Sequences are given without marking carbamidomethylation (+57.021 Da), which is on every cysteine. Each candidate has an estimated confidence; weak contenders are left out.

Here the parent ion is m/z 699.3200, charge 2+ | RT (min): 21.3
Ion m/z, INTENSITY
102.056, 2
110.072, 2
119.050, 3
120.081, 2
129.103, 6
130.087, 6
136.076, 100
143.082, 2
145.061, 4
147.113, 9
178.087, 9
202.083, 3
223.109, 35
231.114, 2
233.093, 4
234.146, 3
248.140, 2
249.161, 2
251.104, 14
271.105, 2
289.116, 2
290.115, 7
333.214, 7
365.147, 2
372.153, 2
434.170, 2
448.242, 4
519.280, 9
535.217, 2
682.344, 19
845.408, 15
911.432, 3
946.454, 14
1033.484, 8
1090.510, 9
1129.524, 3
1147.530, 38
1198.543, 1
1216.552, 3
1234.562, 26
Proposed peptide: YSGGSTYYADSVK (confidence 99%)
PTMs: none | Monoisotopic mass: 1396.6147 Da | Mass error: +7.7 ppm | Source protein: Immunoglobulin heavy variable 3-53 (IGHV3-53, P01767) | Location: 71-83 | Species: Homo sapiens
Identified fragments: 129.103 -> y1-18 | 130.087 -> y1-17 | 136.076 -> immonium Y | 145.061 -> int SG | 147.113 -> y1 | 202.083 -> int SGG | 223.109 -> a2 | 233.093 -> b2-18 | 251.104 -> b2 | 289.116 -> int SGGS | 290.115 -> b3-18 | 333.214 -> y3 | 365.147 -> b4 | 434.170 -> b5-18 | 448.242 -> y4 | 519.280 -> y5 | 535.217 -> b6-18 | 682.344 -> y6 | 845.408 -> y7 | 946.454 -> y8 | 1033.484 -> y9 | 1090.510 -> y10 | 1129.524 -> y11-18 | 1147.530 -> y11 | 1216.552 -> y12-18 | 1234.562 -> y12

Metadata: organism=Homo sapiens. Sample details: material: blood plasma; clinical group: obesity; extract: undepleted plasma digest. Precursors were fragmented using HCD.